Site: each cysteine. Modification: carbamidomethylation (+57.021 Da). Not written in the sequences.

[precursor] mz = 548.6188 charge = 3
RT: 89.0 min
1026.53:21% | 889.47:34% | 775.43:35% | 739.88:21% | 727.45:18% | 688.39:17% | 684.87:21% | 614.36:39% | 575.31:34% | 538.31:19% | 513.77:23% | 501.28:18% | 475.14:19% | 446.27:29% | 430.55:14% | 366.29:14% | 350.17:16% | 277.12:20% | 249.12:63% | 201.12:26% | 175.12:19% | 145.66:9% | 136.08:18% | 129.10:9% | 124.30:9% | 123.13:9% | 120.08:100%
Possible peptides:
#1 FEEVLHNSIEASLR - confident
Molecular formula: C72H114N20O24 | Theoretical neutral mass: 1642.8315 Da | Mass error: +1.9 ppm | Bond coverage: 7 of 13 | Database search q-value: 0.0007 | Organism: Homo sapiens | Stretches of unproven order: F1-E2, E3-L5, S8-I9, A11-L13
Annotation: 175.12 is y(1)+, 446.27 is y(4)+, 575.31 is y(5)+, 775.43 is y(7)+, 889.47 is y(8)+, 1026.53 is y(9)+, 513.77 is y(9)++, 277.12 is b(2)+, 739.88 is y(13)-H2O++, 249.12 is a(2)+, 201.12 is SI internal, 120.08 is imm F

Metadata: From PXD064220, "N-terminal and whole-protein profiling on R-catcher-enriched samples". Sample: Homo sapiens. Recorded for this sample: material: cell line lysate, R-catcher-enriched proteins; treatment: R-catcher pull-down (N-terminal arginylation binder); extract: whole-protein tryptic digest, high-pH RPLC fractionated; fraction: high-pH fraction 07. enzyme=trypsin. Instrument: Q Exactive, HCD.